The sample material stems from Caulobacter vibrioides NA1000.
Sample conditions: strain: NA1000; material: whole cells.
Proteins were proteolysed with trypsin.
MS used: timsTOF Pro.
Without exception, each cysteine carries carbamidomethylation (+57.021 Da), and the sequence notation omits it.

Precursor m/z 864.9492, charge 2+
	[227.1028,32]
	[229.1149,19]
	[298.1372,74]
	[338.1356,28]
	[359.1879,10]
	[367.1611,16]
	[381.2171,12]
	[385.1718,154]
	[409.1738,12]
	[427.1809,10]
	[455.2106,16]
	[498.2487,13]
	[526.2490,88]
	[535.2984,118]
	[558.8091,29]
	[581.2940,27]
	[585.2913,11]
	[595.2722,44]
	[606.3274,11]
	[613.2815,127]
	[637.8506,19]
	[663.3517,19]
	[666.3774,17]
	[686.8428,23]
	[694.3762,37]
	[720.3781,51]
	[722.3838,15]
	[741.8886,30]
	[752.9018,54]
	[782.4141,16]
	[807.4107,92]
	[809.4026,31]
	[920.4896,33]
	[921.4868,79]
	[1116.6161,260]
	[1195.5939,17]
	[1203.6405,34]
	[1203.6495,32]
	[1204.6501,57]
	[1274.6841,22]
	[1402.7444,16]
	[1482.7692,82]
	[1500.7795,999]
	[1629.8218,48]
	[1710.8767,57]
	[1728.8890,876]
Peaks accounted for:
* 535.30 = y5
* 606.33 = y6 +A
* 663.35 = y7 +G
* 720.38 = y8 +G
* 807.41 = y9 +S
* 920.49 = y10 +L
* 1116.62 = y12 +PV
* 558.81 = y12^2
* 1203.65 = y13 +S
* 1274.68 = y14 +A
* 637.85 = y14^2
* 1500.78 = y16 +PE
* 1629.82 = y17 +E
* 229.11 = b2 +VE
* 455.21 = b4 +PE
* 526.25 = b5 +A
* 613.28 = b6 +S
* 809.40 = b8 +PV
* 1482.77 = y16-H2O
* 741.89 = y16-H2O^2
* 595.27 = b6-H2O
* 585.29 = a6
* 1728.89 = parent
* 227.10 = internal EP
* 298.14 = internal PEA
* 385.17 = internal PEAS
* 427.18 = internal EPEA
* 581.29 = internal PEASPV
Top hit: VEPEASPVLSGGAPGPHK [near certain]
Modified residues: none; Elemental formula: C76H121N21O25; Monoisotopic mass: 1727.8842 Da; Mass error: -0.2 ppm; Explained intensity: 87%; Source protein: cysteine synthase (CCNA_03740, A0A0H3CE62); Residues: 222-239; Organism: Caulobacter vibrioides; Order taken from the database: P3-E4, P7-V8, P14-K18